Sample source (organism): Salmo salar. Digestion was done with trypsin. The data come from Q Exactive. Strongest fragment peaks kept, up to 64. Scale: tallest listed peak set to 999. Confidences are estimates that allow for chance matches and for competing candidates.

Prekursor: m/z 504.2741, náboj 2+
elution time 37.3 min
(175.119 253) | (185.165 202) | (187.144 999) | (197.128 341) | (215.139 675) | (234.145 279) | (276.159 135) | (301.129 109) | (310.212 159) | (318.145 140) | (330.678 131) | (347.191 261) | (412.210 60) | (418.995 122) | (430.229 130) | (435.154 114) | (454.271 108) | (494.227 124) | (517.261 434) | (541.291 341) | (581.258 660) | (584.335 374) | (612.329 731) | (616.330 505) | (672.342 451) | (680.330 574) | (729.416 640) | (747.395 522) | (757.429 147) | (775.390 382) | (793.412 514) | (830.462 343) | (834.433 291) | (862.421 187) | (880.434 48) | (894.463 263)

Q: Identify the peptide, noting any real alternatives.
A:
#1 ITIVSM[Oxidation]AEK	secure

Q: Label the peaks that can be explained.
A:
276.159 y2
347.191 y3
494.227 y4
581.258 y5
680.330 y6
793.412 y7
894.463 y8
215.139 b2
430.229 y4-CH4SO
517.261 y5-CH4SO
616.330 y6-CH4SO
729.416 y7-CH4SO
775.390 y7-H2O
830.462 y8-CH4SO
197.128 b2-H2O
310.212 b3-H2O
187.144 a2
435.154 internal-SM[Oxidation]AE

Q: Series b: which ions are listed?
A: b2.

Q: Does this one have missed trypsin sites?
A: No, none.

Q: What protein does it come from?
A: Apolipoprotein B-100 isoform X1 (apobb.1, A0A1S3M8X5), residues 1968 to 1976.

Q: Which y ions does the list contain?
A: y2, y3, y4, y5, y6, y7 and y8.